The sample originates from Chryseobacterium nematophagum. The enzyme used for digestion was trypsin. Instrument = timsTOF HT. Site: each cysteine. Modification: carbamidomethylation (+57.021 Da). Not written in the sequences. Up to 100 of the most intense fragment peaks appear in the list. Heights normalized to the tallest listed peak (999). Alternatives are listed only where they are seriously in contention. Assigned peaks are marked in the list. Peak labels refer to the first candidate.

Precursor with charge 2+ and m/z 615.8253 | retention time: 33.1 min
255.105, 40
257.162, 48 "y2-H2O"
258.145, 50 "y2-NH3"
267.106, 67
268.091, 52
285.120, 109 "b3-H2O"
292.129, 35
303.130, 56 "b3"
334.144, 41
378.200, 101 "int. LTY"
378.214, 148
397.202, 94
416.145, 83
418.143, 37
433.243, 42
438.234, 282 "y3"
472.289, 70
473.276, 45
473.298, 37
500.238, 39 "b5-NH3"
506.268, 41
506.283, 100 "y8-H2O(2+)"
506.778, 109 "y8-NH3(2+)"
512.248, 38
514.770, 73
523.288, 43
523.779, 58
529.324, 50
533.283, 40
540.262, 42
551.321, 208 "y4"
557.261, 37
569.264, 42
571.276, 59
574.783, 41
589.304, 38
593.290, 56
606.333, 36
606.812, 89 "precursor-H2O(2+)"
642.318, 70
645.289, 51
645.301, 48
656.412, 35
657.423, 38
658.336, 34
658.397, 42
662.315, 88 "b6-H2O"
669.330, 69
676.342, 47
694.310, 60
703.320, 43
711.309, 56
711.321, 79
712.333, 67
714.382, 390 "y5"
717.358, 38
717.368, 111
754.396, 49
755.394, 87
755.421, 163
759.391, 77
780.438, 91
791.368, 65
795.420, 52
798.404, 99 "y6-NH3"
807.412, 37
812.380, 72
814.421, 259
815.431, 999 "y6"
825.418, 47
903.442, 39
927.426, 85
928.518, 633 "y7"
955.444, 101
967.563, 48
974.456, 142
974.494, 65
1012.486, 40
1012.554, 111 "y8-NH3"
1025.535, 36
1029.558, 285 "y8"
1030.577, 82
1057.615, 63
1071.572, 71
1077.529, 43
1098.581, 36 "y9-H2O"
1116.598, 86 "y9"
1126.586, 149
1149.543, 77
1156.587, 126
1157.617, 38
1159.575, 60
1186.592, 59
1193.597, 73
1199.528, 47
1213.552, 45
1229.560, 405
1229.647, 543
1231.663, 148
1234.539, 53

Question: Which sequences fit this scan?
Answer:
- NSTLTYLYQK (confidence 0.99)